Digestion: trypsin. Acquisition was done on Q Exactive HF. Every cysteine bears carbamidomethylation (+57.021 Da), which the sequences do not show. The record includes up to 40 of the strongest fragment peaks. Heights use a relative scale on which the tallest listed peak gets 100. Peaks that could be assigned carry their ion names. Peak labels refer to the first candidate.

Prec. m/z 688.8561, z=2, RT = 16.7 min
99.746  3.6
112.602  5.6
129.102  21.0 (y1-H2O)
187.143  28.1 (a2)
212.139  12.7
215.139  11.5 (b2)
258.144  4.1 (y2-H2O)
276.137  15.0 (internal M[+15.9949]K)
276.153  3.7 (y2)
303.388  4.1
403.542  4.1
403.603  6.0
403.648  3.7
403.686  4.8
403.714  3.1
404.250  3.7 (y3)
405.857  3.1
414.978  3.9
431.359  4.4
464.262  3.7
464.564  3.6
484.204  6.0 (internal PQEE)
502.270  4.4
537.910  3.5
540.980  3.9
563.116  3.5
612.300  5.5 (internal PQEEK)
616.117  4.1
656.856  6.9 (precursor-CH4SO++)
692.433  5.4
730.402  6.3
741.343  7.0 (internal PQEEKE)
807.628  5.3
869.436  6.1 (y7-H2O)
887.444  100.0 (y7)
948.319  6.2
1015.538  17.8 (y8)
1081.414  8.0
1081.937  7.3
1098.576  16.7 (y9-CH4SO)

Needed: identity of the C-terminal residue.
Lysine [K].

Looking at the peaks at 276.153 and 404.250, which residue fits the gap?
The separation is 128.097, consistent with lysine (K) at residue mass 128.095.

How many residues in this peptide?
Length: 11 residues.

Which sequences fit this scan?
TLM[+15.9949]KPQEEKEK (confidence 99%)

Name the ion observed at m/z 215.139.
For m/z 215.139, the assignment is b2: the first 2 residues (TL), charge 1+.

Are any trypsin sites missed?
1 missed: after K9.

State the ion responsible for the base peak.
At m/z 887.444 the ion is y7, which denotes the last 7 residues (PQEEKEK), charge 1+.